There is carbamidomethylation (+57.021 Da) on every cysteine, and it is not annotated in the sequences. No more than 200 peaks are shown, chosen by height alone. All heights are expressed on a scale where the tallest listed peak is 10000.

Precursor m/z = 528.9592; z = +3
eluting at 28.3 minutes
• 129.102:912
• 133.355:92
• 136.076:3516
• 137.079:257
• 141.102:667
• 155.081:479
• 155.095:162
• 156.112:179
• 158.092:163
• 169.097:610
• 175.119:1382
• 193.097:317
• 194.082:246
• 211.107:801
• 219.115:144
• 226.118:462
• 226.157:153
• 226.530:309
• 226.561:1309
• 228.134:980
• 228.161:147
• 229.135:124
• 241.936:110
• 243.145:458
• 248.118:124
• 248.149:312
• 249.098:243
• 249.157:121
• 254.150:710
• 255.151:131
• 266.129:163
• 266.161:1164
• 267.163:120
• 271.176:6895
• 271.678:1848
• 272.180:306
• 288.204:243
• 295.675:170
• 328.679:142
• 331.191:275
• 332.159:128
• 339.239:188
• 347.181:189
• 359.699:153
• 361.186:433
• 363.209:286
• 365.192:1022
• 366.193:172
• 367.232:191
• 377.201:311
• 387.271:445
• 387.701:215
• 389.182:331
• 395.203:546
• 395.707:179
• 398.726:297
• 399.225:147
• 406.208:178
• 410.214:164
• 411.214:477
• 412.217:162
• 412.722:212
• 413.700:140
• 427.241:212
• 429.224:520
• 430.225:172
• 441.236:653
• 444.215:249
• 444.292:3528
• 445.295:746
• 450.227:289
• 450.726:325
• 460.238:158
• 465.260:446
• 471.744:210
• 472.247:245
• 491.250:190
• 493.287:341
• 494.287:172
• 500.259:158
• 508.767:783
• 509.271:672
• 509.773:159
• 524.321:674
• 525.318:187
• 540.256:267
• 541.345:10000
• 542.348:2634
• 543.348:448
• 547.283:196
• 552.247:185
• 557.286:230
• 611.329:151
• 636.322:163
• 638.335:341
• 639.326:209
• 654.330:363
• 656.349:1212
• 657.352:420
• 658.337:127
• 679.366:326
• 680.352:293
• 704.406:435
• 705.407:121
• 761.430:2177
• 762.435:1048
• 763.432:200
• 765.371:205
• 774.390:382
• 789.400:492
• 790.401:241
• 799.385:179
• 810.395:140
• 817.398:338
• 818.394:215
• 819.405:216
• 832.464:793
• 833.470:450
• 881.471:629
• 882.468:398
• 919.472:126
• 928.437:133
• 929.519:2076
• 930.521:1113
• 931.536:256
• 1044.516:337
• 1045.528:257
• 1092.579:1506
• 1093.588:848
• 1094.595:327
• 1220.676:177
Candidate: VQHKYPAGYPGVIR
Estimated confidence: firm, 99%
Alternative assignments: none found
Modified residues: none
Calculated mass: 1583.8572 Da
Error: -0.9 ppm
Share of listed intensity explained: 75%
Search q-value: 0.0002
Species: Fervidobacterium changbaicum
Precursor neutral mass: 1583.856 Da
Residues the ladder does not order: V1-Q2
Explained peaks: 541.345 = y5, 271.176 = y5++, 444.292 = y4, 136.076 = immonium Y, 542.348 = y5 13C, 761.430 = y7, 929.519 = y9, 271.678 = y5++ 13C, 1092.579 = y10, 175.119 = y1, 656.349 = b5, 266.161 = int HK, 930.521 = y9 13C, 762.435 = y7 13C, 365.192 = b3, 228.134 = b2, 1093.588 = y10 13C, 211.107 = b2-NH3, 832.464 = y8, 445.295 = y4 13C, 254.150 = int PGV, 524.321 = y5-NH3, 141.102 = int PA-CO, 441.236 = b8++, 169.097 = int PA, 429.224 = int HKY, 155.081 = int PG, 226.118 = int PAG, 833.470 = y8 13C, 543.348 = y5 13C2, 465.260 = y9++, 387.271 = y3, 704.406 = y6, 657.352 = b5 13C, 493.287 = b4, 638.335 = b5-H2O, 1044.516 = b9, 389.182 = int YPAG, 1094.595 = y10 13C2, 679.366 = y12++, 377.201 = b6++, 272.180 = y5++ 13C2, 137.079 = immonium Y 13C, 1045.528 = b9 13C, 288.204 = y2, 557.286 = int QHKY, 412.722 = b7++, 639.326 = b5-NH3, 763.432 = y7 13C2, 367.232 = int PGVI, 347.181 = b3-H2O, 1220.676 = y11, 366.193 = b3 13C, 494.287 = b4 13C, 430.225 = int HKY 13C, 158.092 = y1-NH3, 328.679 = b5++, 255.151 = int PGV 13C, 332.159 = int YPA, 705.407 = y6 13C, 267.163 = int HK 13C

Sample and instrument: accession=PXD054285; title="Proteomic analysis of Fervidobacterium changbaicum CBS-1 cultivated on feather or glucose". Species of origin: Fervidobacterium changbaicum. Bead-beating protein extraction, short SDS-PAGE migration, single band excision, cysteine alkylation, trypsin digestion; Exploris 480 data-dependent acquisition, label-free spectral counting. Recorded for this sample: strain: CBS-1; genome: CP026721. The digestion used trypsin. Instrument used: Orbitrap Exploris 480.